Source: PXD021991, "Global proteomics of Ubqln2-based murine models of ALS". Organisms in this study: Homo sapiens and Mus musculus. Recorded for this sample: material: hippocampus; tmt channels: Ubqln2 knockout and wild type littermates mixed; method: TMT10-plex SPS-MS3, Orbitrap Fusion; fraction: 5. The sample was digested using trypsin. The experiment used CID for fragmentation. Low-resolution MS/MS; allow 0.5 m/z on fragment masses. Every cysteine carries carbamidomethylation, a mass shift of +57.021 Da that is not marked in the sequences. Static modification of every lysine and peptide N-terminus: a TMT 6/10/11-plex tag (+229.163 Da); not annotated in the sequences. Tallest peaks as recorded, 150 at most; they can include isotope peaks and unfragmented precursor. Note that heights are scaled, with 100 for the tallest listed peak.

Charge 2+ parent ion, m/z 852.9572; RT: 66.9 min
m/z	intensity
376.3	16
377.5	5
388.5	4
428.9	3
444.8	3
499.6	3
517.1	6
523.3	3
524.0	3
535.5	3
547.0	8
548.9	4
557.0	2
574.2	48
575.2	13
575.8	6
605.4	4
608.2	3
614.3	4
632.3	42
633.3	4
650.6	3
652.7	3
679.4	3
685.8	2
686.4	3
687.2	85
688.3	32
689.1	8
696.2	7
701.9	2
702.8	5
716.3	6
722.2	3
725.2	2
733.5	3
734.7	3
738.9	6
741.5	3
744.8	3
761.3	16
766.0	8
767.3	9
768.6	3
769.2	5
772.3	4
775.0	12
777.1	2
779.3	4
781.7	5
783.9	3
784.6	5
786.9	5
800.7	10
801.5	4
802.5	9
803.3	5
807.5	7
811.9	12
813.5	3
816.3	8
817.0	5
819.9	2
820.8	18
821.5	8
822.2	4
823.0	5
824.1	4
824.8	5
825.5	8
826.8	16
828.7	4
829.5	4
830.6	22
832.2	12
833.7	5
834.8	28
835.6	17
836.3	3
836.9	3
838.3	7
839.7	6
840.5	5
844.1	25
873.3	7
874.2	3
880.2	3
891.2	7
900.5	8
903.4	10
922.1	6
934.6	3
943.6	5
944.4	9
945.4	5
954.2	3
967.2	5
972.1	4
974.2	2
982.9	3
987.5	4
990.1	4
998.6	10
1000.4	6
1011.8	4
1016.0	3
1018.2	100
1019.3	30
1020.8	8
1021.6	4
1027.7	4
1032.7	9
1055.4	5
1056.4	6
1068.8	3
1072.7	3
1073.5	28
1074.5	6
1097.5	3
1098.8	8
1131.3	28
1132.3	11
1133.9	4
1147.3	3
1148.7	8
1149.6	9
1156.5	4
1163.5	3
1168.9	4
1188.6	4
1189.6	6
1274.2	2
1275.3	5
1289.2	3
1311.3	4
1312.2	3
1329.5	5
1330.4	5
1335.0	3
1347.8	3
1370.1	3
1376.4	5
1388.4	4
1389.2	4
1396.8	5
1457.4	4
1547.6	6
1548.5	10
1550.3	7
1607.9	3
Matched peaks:
376.3  y1
574.2  y3
687.2  y4
802.5  y5
944.4  y7
1073.5  y8
1188.6  y9
517.1  b3
632.3  b4
761.3  b5
832.2  b6
903.4  b7
1018.2  b8
1131.3  b9
1329.5  b11
1055.4  y8-H2O
1000.4  b8-H2O
844.1  parent-H2O 2+
377.5  y1 iso1
575.2  y3 iso1
633.3  b4 iso1
688.3  y4 iso1
945.4  y7 iso1
1019.3  b8 iso1
1074.5  y8 iso1
1132.3  b9 iso1
1330.4  b11 iso1
Sequence: SAEDEAADLPTK 0.99
Theoretical neutral mass: 1703.8983 Da
Precursor mass error: +0.9 ppm
Share of listed intensity explained: 46%
Protein: PEST proteolytic signal-containing nuclear protein (Pcnp, Q6P8I4)
Location: 53-64
Taxon: Mus musculus
Order not shown by the fragments: S1-E3, P10-T11